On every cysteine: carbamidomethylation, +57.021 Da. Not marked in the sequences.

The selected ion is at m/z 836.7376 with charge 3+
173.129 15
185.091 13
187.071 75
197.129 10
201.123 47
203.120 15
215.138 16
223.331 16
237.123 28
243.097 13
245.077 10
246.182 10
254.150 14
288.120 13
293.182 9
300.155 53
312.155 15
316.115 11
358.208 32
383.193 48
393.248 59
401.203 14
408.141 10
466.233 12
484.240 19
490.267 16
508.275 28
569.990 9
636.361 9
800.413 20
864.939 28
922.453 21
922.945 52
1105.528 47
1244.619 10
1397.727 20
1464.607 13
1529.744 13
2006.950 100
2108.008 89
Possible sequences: {"ADLTTYDEAMDNYKQIKDFVK": 0.99}
Chemical formula: C111H170N26O38S; Theoretical neutral mass: 2507.1890 Da; Intensity explained: 63%; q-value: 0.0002; From protein: protein-synthesizing GTPase (eif2g, A0A060HNT1); Species: Nitrososphaera viennensis; Precursor neutral mass: 2507.191 Da; Stretches of unproven order: A1-D2, A9-M10, D11-I16, V20-K21
Assigned peaks: b2 (187.071), y3(2+) (197.129), int. LT (215.138), int. DE (245.077), y2 (246.182), b3 (300.155), int. DEA (316.115), b4-H2O (383.193), y3 (393.248), b4 (401.203), int. YDE (408.141), b5-H2O (484.240), y4-H2O (490.267), y4 (508.275), y5 (636.361), y13(2+) (800.413), y14(2+) (864.939), y15(2+) (922.453), y11 (1397.727), y16 (2006.950), y17 (2108.008)

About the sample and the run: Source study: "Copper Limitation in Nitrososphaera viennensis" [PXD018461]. This one is from Nitrososphaera viennensis EN76. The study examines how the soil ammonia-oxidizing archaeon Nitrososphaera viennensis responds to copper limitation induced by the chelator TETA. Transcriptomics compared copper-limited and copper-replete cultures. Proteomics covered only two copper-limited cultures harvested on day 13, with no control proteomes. Sample conditions: strain: EN76; material: cells; treatment: copper limitation (TETA chelator); time: 13 days; extract: TRIzol protein extract. The peptides come from proteins digested with trypsin. The instrument in this experiment was Q Exactive Plus. Fragment peaks have been charge-reduced to 1+ wherever their charge could be determined.